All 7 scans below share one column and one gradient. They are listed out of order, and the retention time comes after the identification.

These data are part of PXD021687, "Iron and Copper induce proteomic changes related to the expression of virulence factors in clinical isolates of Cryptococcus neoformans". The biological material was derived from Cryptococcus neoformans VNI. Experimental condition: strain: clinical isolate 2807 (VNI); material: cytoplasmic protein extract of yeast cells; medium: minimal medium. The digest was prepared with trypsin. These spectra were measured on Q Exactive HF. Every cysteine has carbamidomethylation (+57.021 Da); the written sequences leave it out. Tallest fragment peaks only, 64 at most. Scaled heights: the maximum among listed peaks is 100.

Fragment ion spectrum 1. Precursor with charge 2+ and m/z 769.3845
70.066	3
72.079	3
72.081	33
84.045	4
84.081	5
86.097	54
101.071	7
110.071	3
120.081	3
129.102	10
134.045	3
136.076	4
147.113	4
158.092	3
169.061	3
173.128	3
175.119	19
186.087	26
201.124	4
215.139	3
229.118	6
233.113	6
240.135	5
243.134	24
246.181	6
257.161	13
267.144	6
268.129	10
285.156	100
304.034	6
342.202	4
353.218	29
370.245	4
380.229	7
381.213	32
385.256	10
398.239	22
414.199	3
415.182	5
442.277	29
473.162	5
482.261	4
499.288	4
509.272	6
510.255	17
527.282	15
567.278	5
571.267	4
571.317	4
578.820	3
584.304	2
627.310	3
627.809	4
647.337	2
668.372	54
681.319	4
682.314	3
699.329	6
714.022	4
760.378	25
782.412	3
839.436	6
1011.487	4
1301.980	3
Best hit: QGVLEGDGNPEGPIR - secure
Peaks accounted for:
immonium P	70.07
immonium V	72.08
immonium E-H2O	84.05
immonium L/I	86.10
a1	101.07
a2	158.09
b2-NH3	169.06
y1	175.12
b2	186.09
int LE-CO	215.14
int LE	243.13
a3	257.16
b3-H2O	267.14
b3-NH3	268.13
b3	285.16
int VLE	342.20
a4	370.25
b4-H2O	380.23
b4-NH3	381.21
y3	385.26
b4	398.24
int LEGD	415.18
y4	442.28
a5	499.29
b5-H2O	509.27
b5-NH3	510.26
b5	527.28
b6-NH3	567.28
y5	571.32
b6	584.30
y12^2	627.31
y12^2 M+1	627.81
y6	668.37
b7-H2O	681.32
b7	699.33
prec-H2O^2	760.38
y7	782.41
y8	839.44
y10	1011.49
RT (min): 59.4

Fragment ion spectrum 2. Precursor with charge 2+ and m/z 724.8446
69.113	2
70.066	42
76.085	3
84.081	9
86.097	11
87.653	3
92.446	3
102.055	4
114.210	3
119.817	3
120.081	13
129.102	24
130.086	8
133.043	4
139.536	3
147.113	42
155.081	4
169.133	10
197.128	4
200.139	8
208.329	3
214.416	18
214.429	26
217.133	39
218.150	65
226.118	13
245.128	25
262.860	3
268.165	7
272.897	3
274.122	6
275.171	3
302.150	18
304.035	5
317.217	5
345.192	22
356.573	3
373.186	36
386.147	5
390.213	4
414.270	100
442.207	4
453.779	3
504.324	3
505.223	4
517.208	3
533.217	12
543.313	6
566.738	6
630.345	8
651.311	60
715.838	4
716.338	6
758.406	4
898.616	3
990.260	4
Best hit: FPGACGTQSEPVAK - secure
Peaks accounted for:
immonium P	70.07
immonium K-NH3	84.08
immonium E	102.06
immonium F	120.08
y1-H2O	129.10
y1-NH3	130.09
immonium C(cam)	133.04
y1	147.11
int PG	155.08
int PV-CO	169.13
int PV	197.13
y2-H2O	200.14
a2	217.13
y2	218.15
int PGA	226.12
b2	245.13
int PVA	268.17
b3	302.15
y3	317.22
a4	345.19
b4	373.19
int PGAC	386.15
y4	414.27
a5	505.22
b5	533.22
y5	543.31
y6	630.35
y13^2	651.31
prec-H2O^2	715.84
prec-NH3^2	716.34
y7	758.41
RT (min): 42.7

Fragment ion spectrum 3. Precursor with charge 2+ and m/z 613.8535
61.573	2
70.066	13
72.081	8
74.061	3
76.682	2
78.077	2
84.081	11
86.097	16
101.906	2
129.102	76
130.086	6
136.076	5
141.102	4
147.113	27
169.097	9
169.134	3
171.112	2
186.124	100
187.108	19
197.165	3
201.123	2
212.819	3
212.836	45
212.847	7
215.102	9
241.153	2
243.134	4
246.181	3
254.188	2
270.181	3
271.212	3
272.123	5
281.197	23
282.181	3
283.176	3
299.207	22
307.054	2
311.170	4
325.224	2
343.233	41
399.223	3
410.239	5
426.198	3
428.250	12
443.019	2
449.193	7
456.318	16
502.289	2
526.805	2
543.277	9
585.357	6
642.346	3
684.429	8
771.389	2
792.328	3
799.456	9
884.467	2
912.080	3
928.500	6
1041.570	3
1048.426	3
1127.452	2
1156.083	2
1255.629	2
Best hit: GKLEDVELPVK - secure
Peaks accounted for:
immonium P	70.07
immonium V	72.08
immonium K-NH3	84.08
immonium L/I	86.10
y1-H2O	129.10
y1-NH3	130.09
y1	147.11
b2-NH3	169.10
b2	186.12
int DV-CO	187.11
int DV	215.10
int LE	243.13
y2	246.18
a3	271.21
b3-H2O	281.20
b3-NH3	282.18
b3	299.21
y3-H2O	325.22
y3	343.23
b4-H2O	410.24
b4	428.25
y4	456.32
b5	543.28
y5	585.36
b6	642.35
y6	684.43
b7	771.39
y7	799.46
b8	884.47
y8	928.50
RT (min): 57.8

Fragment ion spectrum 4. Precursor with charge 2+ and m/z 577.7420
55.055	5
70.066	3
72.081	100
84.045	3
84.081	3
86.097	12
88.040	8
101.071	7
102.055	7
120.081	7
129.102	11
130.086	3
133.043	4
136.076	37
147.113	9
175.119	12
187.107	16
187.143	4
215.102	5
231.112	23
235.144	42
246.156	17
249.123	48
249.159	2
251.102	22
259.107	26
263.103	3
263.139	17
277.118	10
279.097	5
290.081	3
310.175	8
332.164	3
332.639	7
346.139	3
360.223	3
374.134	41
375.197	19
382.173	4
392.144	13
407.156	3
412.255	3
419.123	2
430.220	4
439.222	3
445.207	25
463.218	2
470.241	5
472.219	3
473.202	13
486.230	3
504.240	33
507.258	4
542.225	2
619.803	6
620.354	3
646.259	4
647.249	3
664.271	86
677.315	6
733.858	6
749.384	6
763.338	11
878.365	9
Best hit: EFDVCEEAR - secure
Peaks accounted for:
immonium V	72.08
immonium E-H2O	84.05
immonium D	88.04
a1	102.06
immonium F	120.08
immonium C(cam)	133.04
y1	175.12
int DV-CO	187.11
int DV	215.10
y2	246.16
a2	249.12
b2-H2O	259.11
int FD	263.10
b2	277.12
int CE	290.08
y5^2	332.64
b3-H2O	374.13
y3	375.20
y6^2	382.17
b3	392.14
int CEE	419.12
b4-H2O	473.20
y4-H2O	486.23
y4	504.24
y5-H2O	646.26
y5-NH3	647.25
y5	664.27
y6	763.34
y7	878.37
RT (min): 48.9

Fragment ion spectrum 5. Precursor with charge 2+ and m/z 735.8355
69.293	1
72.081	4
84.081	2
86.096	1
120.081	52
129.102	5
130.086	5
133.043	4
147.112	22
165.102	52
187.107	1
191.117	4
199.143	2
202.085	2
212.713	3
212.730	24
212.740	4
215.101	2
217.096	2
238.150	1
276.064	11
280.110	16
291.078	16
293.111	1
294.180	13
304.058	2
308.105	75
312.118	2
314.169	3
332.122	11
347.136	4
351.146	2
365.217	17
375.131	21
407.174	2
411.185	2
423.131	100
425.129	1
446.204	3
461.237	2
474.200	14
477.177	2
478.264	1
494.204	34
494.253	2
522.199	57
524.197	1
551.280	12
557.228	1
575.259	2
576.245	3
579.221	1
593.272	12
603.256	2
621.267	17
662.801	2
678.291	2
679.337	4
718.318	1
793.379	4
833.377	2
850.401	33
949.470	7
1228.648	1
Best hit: FCDVVGNQGEAFK - secure
Peaks accounted for:
immonium V	72.08
immonium K-NH3	84.08
immonium F	120.08
y1-H2O	129.10
y1-NH3	130.09
immonium C(cam)	133.04
y1	147.11
int DV-CO	187.11
int VV	199.14
int DV	215.10
int CD	276.06
a2	280.11
y2	294.18
b2	308.11
int DVV	314.17
y3	365.22
int CDV	375.13
b3	423.13
int CDVV	474.20
a4	494.20
b4	522.20
y5	551.28
a5	593.27
b5-H2O	603.26
b5	621.27
b6	678.29
y6	679.34
y7	793.38
y8-NH3	833.38
y8	850.40
y9	949.47
RT (min): 64.3

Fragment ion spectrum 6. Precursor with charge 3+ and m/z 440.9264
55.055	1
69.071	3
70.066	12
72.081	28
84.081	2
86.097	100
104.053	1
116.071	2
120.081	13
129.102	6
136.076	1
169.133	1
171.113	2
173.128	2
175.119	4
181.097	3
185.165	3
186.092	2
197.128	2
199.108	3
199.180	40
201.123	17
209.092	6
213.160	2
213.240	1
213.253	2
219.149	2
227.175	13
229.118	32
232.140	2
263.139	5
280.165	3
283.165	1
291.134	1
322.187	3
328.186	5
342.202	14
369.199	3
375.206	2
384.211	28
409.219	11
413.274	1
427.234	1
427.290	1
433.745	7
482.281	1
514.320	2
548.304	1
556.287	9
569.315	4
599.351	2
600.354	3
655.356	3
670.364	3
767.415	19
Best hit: ILDIVPTSIHGR - secure
Peaks accounted for:
immonium P	70.07
immonium V	72.08
immonium L/I	86.10
int VP-CO	169.13
int PT-CO	171.11
int SI-CO	173.13
y1	175.12
int PT-H2O	181.10
int IV-CO	185.17
int VP	197.13
int PT	199.11
a2	199.18
int SI	201.12
int IV	213.16
b2	227.18
int LD	229.12
y2	232.14
int DIV	328.19
b3	342.20
y3	369.20
y7-H2O^2	375.21
y7^2	384.21
y8^2	433.75
y4	482.28
y5	569.32
y6	670.36
y7	767.42
RT (min): 70.2

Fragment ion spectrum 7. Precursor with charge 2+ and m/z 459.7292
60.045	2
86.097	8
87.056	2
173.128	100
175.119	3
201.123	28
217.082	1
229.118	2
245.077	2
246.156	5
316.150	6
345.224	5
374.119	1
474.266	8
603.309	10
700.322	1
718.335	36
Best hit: SLDEEVAR - secure
Peaks accounted for:
a1	60.05
immonium L/I	86.10
a2	173.13
y1	175.12
b2	201.12
int DE-CO	217.08
int LD	229.12
int DE	245.08
y2	246.16
b3	316.15
y3	345.22
int DEE	374.12
y4	474.27
y5	603.31
y6-H2O	700.32
y6	718.34
RT (min): 31.6